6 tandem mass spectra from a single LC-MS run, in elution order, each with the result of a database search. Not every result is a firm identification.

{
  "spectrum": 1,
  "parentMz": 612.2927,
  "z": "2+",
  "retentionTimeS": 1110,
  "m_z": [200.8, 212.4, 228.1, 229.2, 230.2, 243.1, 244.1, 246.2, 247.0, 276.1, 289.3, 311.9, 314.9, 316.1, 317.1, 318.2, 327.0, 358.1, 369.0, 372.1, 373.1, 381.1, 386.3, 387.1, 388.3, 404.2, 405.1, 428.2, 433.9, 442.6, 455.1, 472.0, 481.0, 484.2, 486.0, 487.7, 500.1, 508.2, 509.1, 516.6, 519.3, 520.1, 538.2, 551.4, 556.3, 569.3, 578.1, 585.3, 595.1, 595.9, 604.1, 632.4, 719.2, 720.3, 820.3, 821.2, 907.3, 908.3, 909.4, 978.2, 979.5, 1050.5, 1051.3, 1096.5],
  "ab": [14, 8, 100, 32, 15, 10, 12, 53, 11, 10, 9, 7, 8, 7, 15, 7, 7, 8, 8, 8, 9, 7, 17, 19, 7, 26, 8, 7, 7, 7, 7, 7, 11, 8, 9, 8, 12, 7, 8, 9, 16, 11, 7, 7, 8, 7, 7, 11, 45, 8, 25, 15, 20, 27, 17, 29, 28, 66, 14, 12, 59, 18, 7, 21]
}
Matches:
1. SSAASTSLDQEK (prob. 0.99)
Order taken from the database: S1-A3, S5-T6, D9-Q10, E11-K12
Fragment assignments: 228.1 (b3-H2O); 246.2 (b3); 907.3 (y8); 404.2 (b5 or y3); 719.2 (y6); 387.1 (y3-NH3 or b5-NH3); 386.3 (b5-H2O or y3-H2O); 820.3 (y7 or b9); 519.3 (y4); 632.4 (y5); 317.1 (b4); 978.2 (y9); 276.1 (y2)

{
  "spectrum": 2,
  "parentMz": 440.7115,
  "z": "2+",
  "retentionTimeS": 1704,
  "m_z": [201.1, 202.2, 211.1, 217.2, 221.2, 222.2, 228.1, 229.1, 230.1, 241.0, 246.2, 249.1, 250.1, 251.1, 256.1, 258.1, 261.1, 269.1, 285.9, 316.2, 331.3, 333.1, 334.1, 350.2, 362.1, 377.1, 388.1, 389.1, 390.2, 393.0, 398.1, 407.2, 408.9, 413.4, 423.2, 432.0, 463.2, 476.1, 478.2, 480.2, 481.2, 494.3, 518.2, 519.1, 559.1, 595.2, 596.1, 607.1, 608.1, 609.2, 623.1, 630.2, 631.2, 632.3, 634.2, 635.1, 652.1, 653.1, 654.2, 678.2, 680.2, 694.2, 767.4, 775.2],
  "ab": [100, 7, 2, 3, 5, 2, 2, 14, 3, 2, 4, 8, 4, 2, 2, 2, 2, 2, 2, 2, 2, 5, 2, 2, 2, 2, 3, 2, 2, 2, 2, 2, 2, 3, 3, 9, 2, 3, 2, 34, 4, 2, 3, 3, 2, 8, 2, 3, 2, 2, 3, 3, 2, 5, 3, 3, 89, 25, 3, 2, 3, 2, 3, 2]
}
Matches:
1. DIGDFSAR (prob. 0.98)
Order taken from the database: D1-I2, A7-R8
Fragment assignments: 201.1 (a2); 652.1 (y6); 480.2 (y4); 653.1 (y6 iso1); 229.1 (b2); 595.2 (y5); 333.1 (y3); 481.2 (y4 iso1); 246.2 (y2); 634.2 (y6-H2O); 228.1 (y2-H2O); 463.2 (y4-NH3); 596.1 (y5 iso1); 316.2 (y3-NH3)

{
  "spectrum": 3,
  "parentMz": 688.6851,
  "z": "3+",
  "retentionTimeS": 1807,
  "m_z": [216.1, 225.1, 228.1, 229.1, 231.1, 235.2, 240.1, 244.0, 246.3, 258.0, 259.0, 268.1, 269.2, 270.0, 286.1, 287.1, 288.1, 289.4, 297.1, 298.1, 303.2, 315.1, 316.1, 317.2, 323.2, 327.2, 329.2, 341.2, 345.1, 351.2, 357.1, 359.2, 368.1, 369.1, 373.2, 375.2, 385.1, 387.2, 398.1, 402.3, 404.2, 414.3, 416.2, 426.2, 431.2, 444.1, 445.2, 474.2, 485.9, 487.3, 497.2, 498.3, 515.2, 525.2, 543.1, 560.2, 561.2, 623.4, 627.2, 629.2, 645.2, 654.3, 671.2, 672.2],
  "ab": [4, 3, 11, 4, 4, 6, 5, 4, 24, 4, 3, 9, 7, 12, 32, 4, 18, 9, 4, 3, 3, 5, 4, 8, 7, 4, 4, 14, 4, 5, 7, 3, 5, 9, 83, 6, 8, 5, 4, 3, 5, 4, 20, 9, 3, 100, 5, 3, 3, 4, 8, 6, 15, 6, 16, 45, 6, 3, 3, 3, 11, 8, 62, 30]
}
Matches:
1. TAHELANNNAPEGTLVVADK (prob. 0.80)
Fragment assignments: 373.2 (y7²⁺); 515.2 (y10²⁺); 369.1 (b7²⁺); 426.2 (b8²⁺)

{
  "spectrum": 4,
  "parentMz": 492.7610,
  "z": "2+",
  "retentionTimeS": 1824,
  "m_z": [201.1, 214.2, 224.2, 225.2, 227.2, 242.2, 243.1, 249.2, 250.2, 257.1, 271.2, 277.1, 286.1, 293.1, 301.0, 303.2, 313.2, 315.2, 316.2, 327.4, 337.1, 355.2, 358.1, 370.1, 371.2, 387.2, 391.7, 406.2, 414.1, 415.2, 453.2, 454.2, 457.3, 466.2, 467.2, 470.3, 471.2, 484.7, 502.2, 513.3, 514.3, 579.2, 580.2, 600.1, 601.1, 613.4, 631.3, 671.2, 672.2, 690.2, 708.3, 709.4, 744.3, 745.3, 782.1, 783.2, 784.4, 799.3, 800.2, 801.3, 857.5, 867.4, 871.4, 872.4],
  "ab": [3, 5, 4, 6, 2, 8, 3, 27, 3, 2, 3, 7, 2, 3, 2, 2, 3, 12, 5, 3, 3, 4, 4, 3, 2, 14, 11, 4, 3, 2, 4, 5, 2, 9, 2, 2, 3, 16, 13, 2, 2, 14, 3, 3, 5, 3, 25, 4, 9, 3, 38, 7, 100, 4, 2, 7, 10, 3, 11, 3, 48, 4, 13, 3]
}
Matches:
1. LYELYQR (prob. 0.98)
Order taken from the database: Q6-R7
Fragment assignments: 708.3 (y5); 249.2 (a2); 484.7 (precursor-NH3²⁺); 579.2 (y4); 871.4 (y6); 466.2 (y3); 277.1 (b2); 709.4 (y5 iso1); 406.2 (b3); 872.4 (y6 iso1); 580.2 (y4 iso1); 286.1 (y2-NH3); 303.2 (y2); 467.2 (y3 iso1)

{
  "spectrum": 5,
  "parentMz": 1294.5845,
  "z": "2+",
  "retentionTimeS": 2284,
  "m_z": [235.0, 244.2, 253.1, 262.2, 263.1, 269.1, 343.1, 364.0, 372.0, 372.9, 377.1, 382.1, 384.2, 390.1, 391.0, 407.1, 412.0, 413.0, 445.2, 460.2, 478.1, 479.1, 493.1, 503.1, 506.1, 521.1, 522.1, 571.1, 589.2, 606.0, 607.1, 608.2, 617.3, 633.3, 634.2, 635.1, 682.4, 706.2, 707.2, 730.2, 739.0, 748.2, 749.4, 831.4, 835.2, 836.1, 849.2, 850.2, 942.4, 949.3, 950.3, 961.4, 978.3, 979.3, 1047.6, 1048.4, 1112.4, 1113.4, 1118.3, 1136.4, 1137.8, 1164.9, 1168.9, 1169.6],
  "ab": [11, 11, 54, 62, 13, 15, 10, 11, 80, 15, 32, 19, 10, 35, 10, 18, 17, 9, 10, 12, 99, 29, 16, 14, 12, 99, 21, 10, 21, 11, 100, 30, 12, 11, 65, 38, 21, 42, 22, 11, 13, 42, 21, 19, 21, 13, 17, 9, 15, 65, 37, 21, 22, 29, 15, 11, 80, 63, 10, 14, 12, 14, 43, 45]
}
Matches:
1. HDHMINTESANIIYNEVETDDK (prob. 0.99)
Order taken from the database: H1-D2, S9-A10, N11-I13, D21-K22
Fragment assignments: 607.1 (y5); 478.1 (y4); 521.1 (b4); 1112.4 (y9); 372.0 (b3-H2O); 634.2 (b5); 949.3 (y8); 1113.4 (y9 iso1); 262.2 (y2); 253.1 (b2); 1168.9 (y20²⁺); 706.2 (y6); 748.2 (b6); 950.3 (y8 iso1); 390.1 (b3); 377.1 (y3); 608.2 (y5 iso1); 479.1 (y4 iso1); 707.2 (y6 iso1); 978.3 (b8); 835.2 (y7); 961.4 (b8-NH3); 522.1 (b4 iso1); 849.2 (b7); 493.1 (a4); 372.9 (b3-H2O iso1); 1136.4 (b10); 503.1 (b4-H2O); 836.1 (y7 iso1); 460.2 (y4-H2O); 730.2 (b6-H2O); 235.0 (b2-H2O); 1118.3 (b10-H2O); 391.0 (b3 iso1); 850.2 (b7 iso1)

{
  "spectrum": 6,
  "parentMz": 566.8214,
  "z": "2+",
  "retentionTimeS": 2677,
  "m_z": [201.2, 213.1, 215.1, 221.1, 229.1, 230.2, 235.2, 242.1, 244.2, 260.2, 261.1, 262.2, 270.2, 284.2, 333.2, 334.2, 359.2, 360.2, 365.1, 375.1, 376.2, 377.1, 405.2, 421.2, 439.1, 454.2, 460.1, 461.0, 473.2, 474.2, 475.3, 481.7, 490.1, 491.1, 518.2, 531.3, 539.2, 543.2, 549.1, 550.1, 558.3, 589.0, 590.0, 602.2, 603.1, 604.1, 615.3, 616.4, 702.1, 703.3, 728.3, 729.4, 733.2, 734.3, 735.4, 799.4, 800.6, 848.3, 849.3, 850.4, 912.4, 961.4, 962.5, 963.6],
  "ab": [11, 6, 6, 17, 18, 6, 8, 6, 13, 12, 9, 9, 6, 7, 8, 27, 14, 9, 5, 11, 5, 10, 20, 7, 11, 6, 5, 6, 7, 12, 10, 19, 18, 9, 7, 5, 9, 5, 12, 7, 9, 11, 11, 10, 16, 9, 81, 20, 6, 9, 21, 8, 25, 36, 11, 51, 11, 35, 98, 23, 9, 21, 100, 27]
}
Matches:
1. GYIALPEITR (prob. 0.99)
Order taken from the database: G1-Y2, P6-R10
Fragment assignments: 615.3 (y5); 799.4 (y7); 334.2 (b3); 728.3 (y6); 405.2 (b4); 616.4 (y5 iso1); 221.1 (b2); 800.6 (y7 iso1); 377.1 (a4); 912.4 (y8); 729.4 (y6 iso1)

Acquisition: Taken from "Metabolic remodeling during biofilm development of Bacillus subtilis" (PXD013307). Sample from Bacillus subtilis subsp. subtilis NCIB 3610 = ATCC 6051 = DSM 10. Digestion was done with trypsin. The peptide ions were fragmented by HCD. MS2 resolution: low (0.5 m/z tolerance).